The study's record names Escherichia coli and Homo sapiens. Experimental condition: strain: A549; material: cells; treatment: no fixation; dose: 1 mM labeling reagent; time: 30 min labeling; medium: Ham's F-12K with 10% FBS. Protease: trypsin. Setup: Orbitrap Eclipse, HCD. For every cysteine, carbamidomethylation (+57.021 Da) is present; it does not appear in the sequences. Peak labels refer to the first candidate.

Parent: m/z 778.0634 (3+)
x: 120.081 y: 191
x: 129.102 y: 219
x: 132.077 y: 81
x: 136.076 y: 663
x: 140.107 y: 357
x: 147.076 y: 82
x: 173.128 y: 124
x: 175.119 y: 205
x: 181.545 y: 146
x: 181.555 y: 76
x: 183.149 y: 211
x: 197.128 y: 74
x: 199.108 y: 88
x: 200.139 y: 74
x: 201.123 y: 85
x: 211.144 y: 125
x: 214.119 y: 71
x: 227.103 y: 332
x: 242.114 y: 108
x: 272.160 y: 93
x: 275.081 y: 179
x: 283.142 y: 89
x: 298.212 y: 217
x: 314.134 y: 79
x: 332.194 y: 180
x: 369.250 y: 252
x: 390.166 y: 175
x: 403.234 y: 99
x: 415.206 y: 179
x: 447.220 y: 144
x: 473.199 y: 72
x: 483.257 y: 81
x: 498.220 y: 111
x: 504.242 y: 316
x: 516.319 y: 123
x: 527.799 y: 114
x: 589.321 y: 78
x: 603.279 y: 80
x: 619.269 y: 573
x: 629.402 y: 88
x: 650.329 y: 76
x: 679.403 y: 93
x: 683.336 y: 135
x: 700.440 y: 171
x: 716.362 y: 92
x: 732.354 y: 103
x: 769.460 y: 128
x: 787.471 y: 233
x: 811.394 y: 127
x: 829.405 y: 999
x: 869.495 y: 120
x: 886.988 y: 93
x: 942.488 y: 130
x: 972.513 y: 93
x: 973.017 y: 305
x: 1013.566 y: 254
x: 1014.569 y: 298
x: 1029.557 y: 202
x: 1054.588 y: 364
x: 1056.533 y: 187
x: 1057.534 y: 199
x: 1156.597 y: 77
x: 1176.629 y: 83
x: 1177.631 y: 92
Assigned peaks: 175.12 is y(1)+, 1054.59 is y(8)+, 527.80 is y(8)++, 242.11 is b(3)-H2O+
Best match: STAAPLTMTMCLPDLK(+56.03)EIQR
Probability: 35%
Other candidates: none of these [65%]
Neutral mass: 2331.168 Da